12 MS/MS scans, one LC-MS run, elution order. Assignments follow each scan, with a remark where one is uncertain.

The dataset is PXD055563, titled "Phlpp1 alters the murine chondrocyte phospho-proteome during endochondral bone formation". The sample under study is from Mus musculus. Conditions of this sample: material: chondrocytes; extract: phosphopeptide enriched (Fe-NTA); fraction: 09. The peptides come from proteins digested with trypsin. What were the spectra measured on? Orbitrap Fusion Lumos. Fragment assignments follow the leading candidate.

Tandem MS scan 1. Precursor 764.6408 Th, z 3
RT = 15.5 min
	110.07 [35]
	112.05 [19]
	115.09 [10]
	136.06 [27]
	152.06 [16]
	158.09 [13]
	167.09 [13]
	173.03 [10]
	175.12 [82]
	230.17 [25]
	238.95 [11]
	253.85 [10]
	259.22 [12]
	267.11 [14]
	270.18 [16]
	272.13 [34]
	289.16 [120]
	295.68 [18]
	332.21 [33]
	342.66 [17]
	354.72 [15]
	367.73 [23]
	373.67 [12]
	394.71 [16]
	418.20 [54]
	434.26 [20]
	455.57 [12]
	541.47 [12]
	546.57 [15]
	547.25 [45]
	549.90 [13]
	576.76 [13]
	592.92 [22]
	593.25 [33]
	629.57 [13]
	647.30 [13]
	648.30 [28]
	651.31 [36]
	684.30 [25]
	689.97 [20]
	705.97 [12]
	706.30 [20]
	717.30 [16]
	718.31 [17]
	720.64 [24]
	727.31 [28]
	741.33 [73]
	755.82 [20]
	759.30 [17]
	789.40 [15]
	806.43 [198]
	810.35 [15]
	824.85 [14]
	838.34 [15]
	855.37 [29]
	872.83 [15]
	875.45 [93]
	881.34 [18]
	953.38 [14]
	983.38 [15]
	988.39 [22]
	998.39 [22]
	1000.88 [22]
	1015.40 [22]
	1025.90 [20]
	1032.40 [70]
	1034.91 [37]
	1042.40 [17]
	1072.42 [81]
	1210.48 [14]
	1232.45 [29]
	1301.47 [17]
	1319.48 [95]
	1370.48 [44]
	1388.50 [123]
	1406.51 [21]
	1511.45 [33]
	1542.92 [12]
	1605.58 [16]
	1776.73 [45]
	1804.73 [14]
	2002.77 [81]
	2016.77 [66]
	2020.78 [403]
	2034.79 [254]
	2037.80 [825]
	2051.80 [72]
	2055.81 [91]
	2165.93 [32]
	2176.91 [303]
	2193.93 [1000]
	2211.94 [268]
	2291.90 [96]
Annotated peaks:
110.07 Imm-H
158.09 y1-NH3+
175.12 y1+
272.13 y2-NH3+
289.16 y2+
295.68 b2++
342.66 y5++
394.71 b4-H2O++
418.20 y3+
434.26 b1+
547.25 y4+
684.30 y5+
727.31 b10-H3PO4++
741.33 y6+
755.82 b11-H3PO4++
789.40 b4-NH3+
806.43 b4+
838.34 y7-NH3+
855.37 y7+
875.45 b5-H3PO4+
953.38 b14-H3PO4++
1015.40 y8+
1072.42 y9+
1232.45 y10+
1301.47 y11-H2O+
1319.48 y11+
1388.50 y12-H3PO4+
1776.73 b13-H3PO4+
2291.90 precursor+
Best match: [TMTpro]-ERTDS[Phospho]SC[Carbamidomethyl]GC[Carbamidomethyl]NGHEENR, very likely; [TMTpro]-ERTDSS[Phospho]C[Carbamidomethyl]GC[Carbamidomethyl]NGHEENR, long shot
Positional isomers that this scan does not fully resolve.

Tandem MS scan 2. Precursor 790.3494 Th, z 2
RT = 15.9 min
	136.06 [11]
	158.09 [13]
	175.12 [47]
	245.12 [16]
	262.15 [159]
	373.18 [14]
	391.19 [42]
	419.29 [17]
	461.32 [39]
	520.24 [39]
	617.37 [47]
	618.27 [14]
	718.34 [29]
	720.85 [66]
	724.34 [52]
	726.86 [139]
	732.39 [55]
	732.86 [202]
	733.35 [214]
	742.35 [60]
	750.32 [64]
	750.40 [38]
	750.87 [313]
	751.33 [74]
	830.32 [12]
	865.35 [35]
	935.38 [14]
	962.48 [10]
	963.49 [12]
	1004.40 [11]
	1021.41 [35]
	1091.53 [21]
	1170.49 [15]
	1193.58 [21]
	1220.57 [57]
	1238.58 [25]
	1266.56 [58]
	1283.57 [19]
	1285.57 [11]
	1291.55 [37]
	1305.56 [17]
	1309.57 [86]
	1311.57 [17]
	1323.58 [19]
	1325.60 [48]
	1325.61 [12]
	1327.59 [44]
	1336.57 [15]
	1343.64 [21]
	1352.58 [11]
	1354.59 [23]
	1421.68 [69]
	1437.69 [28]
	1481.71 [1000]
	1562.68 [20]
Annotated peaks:
158.09 y1-NH3+
175.12 y1+
245.12 y2-NH3+
262.15 y2+
373.18 y3-H2O+
391.19 y3+
461.32 b1+
520.24 y4+
617.37 b3-H3PO4+
732.39 b4-H3PO4+
750.32 y6+
865.35 y7+
962.48 b6-H3PO4+
1021.41 y9-H3PO4+
1091.53 b7-H3PO4+
1220.57 b8-H3PO4+
Best match: [TMTpro]-RSS[Phospho]DTEEESR, toss-up; [TMTpro]-RS[Phospho]SDTEEESR, toss-up
Positional isomers that this scan does not fully resolve.

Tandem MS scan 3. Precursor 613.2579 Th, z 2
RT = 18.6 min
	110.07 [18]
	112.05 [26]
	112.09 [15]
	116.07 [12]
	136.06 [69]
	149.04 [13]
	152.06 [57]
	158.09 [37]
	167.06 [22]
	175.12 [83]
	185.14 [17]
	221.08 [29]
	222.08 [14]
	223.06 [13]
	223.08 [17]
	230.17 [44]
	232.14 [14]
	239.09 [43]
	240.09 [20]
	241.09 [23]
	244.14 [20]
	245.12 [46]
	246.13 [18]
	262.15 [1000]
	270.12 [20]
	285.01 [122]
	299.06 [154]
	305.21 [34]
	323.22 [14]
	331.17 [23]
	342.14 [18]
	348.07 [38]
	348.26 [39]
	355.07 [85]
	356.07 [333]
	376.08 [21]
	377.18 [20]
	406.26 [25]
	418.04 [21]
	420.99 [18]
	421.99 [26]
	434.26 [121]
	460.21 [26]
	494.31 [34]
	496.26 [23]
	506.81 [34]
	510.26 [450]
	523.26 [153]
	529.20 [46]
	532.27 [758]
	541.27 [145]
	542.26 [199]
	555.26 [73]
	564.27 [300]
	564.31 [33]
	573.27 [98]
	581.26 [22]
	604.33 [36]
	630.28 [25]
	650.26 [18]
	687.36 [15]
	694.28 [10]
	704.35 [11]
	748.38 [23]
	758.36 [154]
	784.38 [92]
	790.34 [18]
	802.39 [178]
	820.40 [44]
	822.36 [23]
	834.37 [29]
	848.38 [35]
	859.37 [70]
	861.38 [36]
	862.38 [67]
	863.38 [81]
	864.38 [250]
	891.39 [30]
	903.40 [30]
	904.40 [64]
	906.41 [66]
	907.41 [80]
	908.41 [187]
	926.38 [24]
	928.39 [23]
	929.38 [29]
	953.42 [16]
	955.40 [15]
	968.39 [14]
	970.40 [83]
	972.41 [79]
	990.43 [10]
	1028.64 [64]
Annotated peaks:
112.09 Imm-R-NH3
158.09 y1-NH3+
175.12 y1+
244.14 y2-H2O+
245.12 y2-NH3+
262.15 y2+
305.21 cleaved tag
377.18 y3+
406.26 a1+
434.26 b1+
460.21 y4-CH4SO+
564.27 precursor-H3PO4++
581.26 precursor-CH4SO++
604.33 b3-H3PO4+
694.28 y6-H3PO4+
953.42 b6-H3PO4+
Best match: [TMTpro]-ETS[Phospho]M[Oxidation]DSR, toss-up; [TMTpro]-ET[Phospho]SM[Oxidation]DSR, long shot
Positional isomers that this scan does not fully resolve.

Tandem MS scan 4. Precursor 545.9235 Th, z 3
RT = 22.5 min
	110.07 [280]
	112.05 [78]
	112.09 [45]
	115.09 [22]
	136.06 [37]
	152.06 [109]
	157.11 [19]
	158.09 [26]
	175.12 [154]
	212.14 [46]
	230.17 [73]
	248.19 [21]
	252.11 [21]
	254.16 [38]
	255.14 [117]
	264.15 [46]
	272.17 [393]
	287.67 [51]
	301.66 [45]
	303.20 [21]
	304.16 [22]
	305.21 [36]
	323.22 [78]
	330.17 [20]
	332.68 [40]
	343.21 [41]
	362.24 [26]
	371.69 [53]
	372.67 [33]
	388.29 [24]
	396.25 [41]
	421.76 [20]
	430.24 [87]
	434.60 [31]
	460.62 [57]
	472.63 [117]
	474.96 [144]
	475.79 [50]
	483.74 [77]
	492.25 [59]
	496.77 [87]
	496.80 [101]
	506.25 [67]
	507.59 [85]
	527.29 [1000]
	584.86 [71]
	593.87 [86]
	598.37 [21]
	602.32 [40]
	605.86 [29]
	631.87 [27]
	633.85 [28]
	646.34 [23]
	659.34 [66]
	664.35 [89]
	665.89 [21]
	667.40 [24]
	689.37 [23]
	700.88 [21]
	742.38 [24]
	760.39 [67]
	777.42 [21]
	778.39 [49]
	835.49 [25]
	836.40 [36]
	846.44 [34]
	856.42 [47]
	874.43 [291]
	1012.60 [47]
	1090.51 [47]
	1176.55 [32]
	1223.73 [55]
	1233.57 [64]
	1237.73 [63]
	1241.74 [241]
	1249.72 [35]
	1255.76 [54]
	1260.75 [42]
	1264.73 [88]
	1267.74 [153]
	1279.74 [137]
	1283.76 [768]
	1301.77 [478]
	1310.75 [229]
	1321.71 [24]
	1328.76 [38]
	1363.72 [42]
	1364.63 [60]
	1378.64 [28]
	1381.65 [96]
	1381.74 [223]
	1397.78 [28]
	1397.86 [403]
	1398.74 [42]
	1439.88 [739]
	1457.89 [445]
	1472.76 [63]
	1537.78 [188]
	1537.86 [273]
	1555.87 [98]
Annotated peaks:
110.07 Imm-H
112.09 Imm-R-NH3
157.11 y1-H2O+
158.09 y1-NH3+
175.12 y1+
254.16 y2-H2O+
255.14 y2-NH3+
264.15 y5++
272.17 y2+
305.21 cleaved tag
332.68 y6++
343.21 y3+
362.24 b1+
430.24 y4+
506.25 b9-H3PO4++
527.29 y5+
602.32 b5-H3PO4+
646.34 y6-H2O+
659.34 b6-H3PO4+
664.35 y6+
760.39 b7-H3PO4+
778.39 y7+
874.43 b8-H3PO4+
1176.55 y13-H3PO4+
Best match: [TMTpro]-GGGS[Phospho]GGTNHPSAPR, near certain

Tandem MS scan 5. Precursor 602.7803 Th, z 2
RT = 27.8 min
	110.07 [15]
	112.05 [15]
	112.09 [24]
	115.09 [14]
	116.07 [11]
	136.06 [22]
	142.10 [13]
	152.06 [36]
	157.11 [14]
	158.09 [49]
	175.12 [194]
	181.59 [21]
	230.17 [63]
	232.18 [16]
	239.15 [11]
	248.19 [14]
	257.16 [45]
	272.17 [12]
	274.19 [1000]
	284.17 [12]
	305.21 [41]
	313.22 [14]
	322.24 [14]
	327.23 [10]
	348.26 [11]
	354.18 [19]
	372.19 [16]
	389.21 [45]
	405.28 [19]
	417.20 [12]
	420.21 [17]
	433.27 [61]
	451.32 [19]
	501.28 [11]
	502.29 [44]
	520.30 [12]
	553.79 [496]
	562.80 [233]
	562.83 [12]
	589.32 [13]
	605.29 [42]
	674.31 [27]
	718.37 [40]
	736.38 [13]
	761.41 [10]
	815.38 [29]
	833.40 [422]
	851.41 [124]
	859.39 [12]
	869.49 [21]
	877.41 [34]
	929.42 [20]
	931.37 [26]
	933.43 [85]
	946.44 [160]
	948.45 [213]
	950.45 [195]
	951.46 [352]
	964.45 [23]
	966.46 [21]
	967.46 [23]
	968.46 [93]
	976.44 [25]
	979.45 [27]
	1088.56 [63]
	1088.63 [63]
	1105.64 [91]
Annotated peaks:
112.09 Imm-R-NH3
157.11 y1-H2O+
158.09 y1-NH3+
175.12 y1+
257.16 y2-NH3+
274.19 y2+
305.21 cleaved tag
372.19 y3-NH3+
389.21 y3+
405.28 a1+
433.27 b1+
502.29 b2-H3PO4+
553.79 precursor-H3PO4++
589.32 b3-H3PO4+
605.29 y5+
674.31 y6-H3PO4+
718.37 b4-H3PO4+
833.40 b5-H3PO4+
931.37 b5+
Best match: [TMTpro]-QS[Phospho]SEDVR, very likely; [TMTpro]-QSS[Phospho]EDVR, long shot
Positional isomers that this scan does not fully resolve.

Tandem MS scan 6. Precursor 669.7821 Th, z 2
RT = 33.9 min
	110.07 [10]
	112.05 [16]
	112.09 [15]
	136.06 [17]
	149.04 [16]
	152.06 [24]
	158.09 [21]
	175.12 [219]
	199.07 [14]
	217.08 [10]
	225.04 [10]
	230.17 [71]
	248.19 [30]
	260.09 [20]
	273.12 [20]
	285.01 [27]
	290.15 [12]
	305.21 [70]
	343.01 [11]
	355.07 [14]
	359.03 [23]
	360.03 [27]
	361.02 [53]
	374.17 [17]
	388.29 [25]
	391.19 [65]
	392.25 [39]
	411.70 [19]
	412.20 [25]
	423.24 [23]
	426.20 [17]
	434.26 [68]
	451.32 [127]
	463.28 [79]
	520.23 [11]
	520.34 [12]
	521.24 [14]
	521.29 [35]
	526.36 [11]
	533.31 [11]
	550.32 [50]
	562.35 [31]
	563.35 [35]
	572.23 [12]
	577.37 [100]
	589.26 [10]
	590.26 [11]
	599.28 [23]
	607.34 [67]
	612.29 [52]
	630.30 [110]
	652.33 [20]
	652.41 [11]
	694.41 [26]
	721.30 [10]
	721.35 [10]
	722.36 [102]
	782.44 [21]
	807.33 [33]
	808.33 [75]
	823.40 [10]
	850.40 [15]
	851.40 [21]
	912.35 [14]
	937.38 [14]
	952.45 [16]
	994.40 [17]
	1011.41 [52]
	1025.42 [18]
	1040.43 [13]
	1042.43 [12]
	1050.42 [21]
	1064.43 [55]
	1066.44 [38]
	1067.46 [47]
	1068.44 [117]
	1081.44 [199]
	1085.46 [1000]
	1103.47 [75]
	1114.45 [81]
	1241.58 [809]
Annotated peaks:
112.09 Imm-R-NH3
158.09 y1-NH3+
175.12 y1+
273.12 y2-NH3+
290.15 y2+
305.21 cleaved tag
374.17 y3-NH3+
391.19 y3+
434.26 b1+
520.23 y4+
521.29 b2+
589.26 y5-H3PO4+
652.33 b3+
721.35 b4-H3PO4+
807.33 y7-H3PO4+
850.40 b5-H3PO4+
Best match: [TMTpro]-ESMS[Phospho]ETDR, very likely

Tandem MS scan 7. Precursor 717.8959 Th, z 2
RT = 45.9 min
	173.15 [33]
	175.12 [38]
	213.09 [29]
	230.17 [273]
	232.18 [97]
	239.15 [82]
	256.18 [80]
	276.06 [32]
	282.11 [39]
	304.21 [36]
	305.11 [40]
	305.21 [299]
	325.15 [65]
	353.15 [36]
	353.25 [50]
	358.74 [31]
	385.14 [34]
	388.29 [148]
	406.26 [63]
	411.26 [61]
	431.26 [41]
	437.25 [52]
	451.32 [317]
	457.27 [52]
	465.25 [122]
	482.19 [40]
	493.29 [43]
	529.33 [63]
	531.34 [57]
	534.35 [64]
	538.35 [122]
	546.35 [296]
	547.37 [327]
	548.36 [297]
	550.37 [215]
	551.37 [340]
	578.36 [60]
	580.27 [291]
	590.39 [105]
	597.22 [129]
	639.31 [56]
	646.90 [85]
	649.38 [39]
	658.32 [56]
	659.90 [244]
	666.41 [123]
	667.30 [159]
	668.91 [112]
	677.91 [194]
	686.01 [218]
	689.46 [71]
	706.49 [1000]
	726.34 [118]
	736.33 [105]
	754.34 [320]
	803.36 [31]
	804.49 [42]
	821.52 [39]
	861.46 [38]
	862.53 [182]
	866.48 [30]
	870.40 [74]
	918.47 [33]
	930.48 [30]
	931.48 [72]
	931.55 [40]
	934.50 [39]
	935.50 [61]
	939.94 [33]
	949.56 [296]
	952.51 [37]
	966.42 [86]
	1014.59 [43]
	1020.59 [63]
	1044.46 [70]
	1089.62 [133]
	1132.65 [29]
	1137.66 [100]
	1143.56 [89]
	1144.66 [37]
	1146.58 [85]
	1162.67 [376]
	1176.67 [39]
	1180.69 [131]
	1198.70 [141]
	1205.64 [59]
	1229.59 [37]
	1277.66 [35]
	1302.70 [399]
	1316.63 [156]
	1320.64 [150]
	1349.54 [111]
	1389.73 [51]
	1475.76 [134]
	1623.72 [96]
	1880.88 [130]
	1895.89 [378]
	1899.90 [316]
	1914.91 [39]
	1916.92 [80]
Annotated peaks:
305.21 cleaved tag
406.26 b1+
451.32 y1+
538.35 y2+
649.38 y3-NH3+
666.41 y3+
668.91 precursor-H3PO4++
862.53 y5+
931.55 y6-H3PO4+
Best match: [TMTpro]-TS[Phospho]PVQSK[TMTpro], very likely

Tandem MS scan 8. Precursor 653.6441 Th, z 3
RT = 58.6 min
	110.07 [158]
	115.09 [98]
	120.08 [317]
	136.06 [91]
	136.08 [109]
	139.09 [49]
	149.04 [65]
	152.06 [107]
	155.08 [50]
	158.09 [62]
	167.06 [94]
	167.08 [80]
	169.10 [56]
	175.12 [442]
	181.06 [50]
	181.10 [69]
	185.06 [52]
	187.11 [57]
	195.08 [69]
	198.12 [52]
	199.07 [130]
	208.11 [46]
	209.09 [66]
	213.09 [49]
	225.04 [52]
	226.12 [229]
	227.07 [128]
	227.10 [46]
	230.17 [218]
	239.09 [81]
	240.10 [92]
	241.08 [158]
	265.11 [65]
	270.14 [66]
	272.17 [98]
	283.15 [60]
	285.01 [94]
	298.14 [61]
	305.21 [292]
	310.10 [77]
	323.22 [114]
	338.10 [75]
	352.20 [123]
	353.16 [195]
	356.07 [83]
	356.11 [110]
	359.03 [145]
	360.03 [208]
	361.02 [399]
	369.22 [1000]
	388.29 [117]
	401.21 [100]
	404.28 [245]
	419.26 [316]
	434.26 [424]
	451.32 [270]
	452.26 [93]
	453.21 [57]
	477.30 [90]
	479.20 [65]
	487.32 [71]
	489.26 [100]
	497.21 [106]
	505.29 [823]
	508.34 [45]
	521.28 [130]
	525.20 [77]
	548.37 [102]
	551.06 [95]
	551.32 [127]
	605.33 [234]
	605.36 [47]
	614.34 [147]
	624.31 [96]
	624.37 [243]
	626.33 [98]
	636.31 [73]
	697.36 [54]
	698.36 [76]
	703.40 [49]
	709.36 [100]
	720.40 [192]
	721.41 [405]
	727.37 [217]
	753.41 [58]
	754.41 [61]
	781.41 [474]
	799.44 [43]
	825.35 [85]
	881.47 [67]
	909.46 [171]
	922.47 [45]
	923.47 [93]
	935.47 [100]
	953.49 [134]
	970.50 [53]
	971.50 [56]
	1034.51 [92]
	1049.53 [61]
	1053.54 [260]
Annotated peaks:
120.08 Imm-F
158.09 y1-NH3+
175.12 y1+
272.17 y2+
305.21 cleaved tag
352.20 y3-NH3+
369.22 y3+
434.26 b1+
452.26 y4-H3PO4+
477.30 a2+
505.29 b2+
624.37 a3+
626.33 y6-H3PO4+
727.37 y7-H3PO4+
753.41 a4+
781.41 b4+
825.35 y7+
881.47 a5+
909.46 b5+
Best match: [TMTpro]-EAFEQPQTSST[Phospho]PPR, likely; [TMTpro]-EAFEQPQTSS[Phospho]TPPR, long shot
Positional isomers that this scan does not fully resolve.

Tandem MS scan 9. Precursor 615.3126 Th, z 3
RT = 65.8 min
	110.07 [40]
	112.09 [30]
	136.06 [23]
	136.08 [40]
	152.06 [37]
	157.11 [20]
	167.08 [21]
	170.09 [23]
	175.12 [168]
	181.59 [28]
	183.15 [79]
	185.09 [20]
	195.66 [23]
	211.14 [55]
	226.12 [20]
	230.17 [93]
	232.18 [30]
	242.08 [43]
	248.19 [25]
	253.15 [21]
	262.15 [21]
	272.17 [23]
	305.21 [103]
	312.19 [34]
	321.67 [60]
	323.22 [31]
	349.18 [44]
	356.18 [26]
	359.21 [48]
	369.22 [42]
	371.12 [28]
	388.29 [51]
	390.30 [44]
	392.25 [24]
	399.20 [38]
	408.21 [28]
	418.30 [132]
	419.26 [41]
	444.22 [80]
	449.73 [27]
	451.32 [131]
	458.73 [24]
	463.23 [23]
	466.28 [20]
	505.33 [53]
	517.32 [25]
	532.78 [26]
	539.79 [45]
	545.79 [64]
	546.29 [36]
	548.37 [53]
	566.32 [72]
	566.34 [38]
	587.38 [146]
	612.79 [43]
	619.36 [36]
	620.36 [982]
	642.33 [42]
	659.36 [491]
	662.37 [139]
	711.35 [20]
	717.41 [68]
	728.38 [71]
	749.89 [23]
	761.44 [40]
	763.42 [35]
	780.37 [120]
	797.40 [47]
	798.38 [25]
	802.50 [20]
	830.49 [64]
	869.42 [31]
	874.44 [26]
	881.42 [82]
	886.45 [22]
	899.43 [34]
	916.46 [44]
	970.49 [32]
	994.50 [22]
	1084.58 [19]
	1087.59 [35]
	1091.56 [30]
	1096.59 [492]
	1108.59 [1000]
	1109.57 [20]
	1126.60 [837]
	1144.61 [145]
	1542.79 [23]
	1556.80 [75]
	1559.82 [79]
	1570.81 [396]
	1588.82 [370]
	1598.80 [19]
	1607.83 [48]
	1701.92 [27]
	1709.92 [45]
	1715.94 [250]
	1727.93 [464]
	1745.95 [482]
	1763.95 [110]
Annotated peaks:
112.09 Imm-R-NH3
157.11 y1-H2O+
175.12 y1+
253.15 y4++
262.15 y2+
305.21 cleaved tag
312.19 internal PLT
321.67 y6-NH3++
349.18 y3+
390.30 a1+
408.21 y8-H3PO4++
418.30 b1+
458.73 y9-H3PO4++
505.33 b2+
612.79 y11++
620.36 b3+
642.33 y6-NH3+
659.36 y6+
717.41 b4+
728.38 y7-H3PO4+
802.50 a5+
830.49 b5+
916.46 y9-H3PO4+
1087.59 b8-H3PO4+
1126.60 y11-H3PO4+
Best match: [TMTpro]-ISDPLTSS[Phospho]PGRSSR, very likely; [TMTpro]-ISDPLTS[Phospho]SPGRSSR, long shot
Positional isomers that this scan does not fully resolve.

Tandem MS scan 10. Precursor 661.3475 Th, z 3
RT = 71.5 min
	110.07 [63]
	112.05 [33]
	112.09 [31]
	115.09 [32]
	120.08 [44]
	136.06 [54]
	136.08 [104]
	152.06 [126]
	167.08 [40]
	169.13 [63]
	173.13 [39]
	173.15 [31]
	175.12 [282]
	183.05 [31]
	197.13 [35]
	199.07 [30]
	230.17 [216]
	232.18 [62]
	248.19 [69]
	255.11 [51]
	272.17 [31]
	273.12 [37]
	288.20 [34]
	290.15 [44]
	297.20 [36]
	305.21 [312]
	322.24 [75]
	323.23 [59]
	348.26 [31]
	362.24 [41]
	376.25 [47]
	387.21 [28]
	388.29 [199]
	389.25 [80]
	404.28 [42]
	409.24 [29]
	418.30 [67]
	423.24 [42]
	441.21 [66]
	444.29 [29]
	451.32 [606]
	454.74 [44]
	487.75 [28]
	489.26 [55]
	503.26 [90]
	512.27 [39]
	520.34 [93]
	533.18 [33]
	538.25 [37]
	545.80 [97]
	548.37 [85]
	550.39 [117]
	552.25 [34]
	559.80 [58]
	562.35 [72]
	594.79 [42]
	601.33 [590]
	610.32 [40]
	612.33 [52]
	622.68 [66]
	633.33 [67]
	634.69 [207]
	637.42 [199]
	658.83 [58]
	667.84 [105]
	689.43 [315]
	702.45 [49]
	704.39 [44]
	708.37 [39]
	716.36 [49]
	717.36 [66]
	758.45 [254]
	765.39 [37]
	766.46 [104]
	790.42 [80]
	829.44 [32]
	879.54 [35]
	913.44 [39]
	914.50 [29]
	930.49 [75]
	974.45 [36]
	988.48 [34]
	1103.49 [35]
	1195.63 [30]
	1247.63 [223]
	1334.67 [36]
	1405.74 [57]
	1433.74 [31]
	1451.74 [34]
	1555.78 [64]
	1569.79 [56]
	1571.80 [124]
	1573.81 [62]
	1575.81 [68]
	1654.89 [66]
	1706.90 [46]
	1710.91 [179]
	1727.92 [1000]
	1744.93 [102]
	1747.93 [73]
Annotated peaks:
112.09 Imm-R-NH3
305.21 cleaved tag
423.24 b5-H3PO4++
451.32 y1+
503.26 b6-H3PO4++
550.39 y2+
552.25 b6++
559.80 b7-H3PO4++
637.42 y3+
667.84 b9-H3PO4++
689.43 b3+
758.45 b4-H3PO4+
766.46 y4+
879.54 y5+
1103.49 b6+
1195.63 y8-H3PO4+
1247.63 b8-H3PO4+
1334.67 b9-H3PO4+
1433.74 b10-H3PO4+
Best match: [TMTpro]-RLDS[Phospho]SC[Carbamidomethyl]LESVK[TMTpro], likely; [TMTpro]-RLDSS[Phospho]C[Carbamidomethyl]LESVK[TMTpro], long shot
Positional isomers that this scan does not fully resolve.

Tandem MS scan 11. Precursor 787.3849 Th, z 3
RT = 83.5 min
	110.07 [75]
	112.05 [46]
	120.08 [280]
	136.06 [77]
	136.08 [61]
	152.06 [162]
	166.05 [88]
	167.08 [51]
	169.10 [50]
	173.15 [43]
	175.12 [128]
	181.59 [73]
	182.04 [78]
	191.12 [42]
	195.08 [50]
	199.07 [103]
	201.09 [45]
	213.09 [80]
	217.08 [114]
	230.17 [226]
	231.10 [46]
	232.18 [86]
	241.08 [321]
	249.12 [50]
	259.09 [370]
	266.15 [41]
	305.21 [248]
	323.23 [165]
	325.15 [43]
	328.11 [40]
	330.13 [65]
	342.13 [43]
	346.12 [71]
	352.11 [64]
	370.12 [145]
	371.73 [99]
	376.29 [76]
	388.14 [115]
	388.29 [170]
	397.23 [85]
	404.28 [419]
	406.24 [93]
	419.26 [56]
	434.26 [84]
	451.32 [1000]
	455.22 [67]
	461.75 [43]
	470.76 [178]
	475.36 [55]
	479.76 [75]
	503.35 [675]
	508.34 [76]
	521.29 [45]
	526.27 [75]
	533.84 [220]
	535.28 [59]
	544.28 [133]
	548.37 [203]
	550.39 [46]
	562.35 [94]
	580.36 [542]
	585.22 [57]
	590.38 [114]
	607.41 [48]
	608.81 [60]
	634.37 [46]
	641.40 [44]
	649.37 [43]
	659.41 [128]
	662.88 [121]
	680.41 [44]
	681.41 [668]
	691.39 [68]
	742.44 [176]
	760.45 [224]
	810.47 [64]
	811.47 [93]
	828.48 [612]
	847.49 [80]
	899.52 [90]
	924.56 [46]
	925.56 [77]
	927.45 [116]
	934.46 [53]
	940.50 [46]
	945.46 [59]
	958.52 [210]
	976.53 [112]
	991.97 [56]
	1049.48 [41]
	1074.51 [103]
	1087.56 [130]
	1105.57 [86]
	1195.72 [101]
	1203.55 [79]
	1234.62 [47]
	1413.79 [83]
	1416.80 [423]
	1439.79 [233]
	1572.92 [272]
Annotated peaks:
120.08 Imm-F
199.07 internal SE-H2O
201.09 internal EA
213.09 internal TE-H2O
217.08 internal SE
231.10 internal TE
241.08 internal EE-H2O
249.12 internal FT
259.09 internal EE
305.21 cleaved tag
328.11 internal SEE-H2O
330.13 internal EEA
346.12 internal SEE
370.12 internal EEE-H2O
376.29 a1+
388.14 internal EEE
404.28 b1+
451.32 y1+
475.36 a2+
503.35 b2+
562.35 y2-H2O+
580.36 y2+
590.38 b3+
659.41 b4-H3PO4+
681.41 y3+
760.45 b5-H3PO4+
810.47 y4-H2O+
828.48 y4+
847.49 b6-H3PO4+
899.52 y5+
927.45 b6-H2O+
945.46 b6+
976.53 b7-H3PO4+
1074.51 b7+
1105.57 b8-H3PO4+
1203.55 b8+
1234.62 b9-H3PO4+
Best match: [TMTpro]-VVSS[Phospho]TSEEEEAFTEK[TMTpro], very likely; [TMTpro]-VVSST[Phospho]SEEEEAFTEK[TMTpro], long shot
Positional isomers that this scan does not fully resolve.

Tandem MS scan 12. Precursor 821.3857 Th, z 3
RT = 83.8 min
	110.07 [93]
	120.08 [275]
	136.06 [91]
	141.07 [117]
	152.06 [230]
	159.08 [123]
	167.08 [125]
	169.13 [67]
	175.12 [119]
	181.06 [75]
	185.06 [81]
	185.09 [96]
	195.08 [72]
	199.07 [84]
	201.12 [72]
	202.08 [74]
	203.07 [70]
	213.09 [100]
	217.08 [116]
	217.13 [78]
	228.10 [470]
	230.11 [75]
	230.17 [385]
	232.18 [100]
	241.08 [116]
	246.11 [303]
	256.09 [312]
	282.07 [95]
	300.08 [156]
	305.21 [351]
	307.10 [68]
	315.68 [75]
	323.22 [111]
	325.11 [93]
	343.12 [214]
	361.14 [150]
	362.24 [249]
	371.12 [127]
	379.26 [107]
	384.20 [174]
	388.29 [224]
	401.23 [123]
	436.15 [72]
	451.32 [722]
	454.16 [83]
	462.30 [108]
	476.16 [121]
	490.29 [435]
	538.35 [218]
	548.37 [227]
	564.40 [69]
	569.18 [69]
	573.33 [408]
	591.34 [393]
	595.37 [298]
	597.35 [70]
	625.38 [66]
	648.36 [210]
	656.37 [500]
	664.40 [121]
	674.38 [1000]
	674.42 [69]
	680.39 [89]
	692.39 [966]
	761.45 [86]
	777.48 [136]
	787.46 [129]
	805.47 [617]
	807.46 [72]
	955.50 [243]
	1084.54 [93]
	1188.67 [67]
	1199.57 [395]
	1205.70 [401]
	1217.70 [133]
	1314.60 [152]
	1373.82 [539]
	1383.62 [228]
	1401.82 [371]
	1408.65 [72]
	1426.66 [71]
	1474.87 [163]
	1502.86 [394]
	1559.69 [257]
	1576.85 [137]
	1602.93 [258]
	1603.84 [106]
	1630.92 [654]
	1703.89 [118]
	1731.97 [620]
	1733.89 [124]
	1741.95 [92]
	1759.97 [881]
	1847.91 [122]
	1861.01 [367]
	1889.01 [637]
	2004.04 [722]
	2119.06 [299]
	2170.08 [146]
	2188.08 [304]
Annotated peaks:
120.08 Imm-F
159.08 y2-H2O+
201.12 internal VT
230.11 internal QT
246.11 y3-H3PO4+
305.21 cleaved tag
361.14 y4-H3PO4+
362.24 b1+
401.23 internal PFR
462.30 a2+
476.16 y5-H3PO4+
490.29 b2+
573.33 b3-H2O+
591.34 b3+
597.35 internal PFRPV
664.40 a4+
674.38 b4-H2O+
692.39 b4+
777.48 a5+
787.46 b5-H2O+
805.47 b5+
1188.67 b8-NH3+
1205.70 b8+
1373.82 a10+
1401.82 b10+
1474.87 a11+
1502.86 b11+
1559.69 y14-H3PO4+
1602.93 a12+
1630.92 b12+
1731.97 a13+
1741.95 b13-H2O+
1759.97 b13+
1861.01 a14+
1889.01 b14+
2004.04 b15+
2119.06 b16+
2188.08 b17-H3PO4+
Best match: [TMTpro]-GQTTLPFRPVTQEEDDS[Phospho]AS, likely; [TMTpro]-GQTTLPFRPVTQEEDDSAS[Phospho], long shot
Positional isomers that this scan does not fully resolve.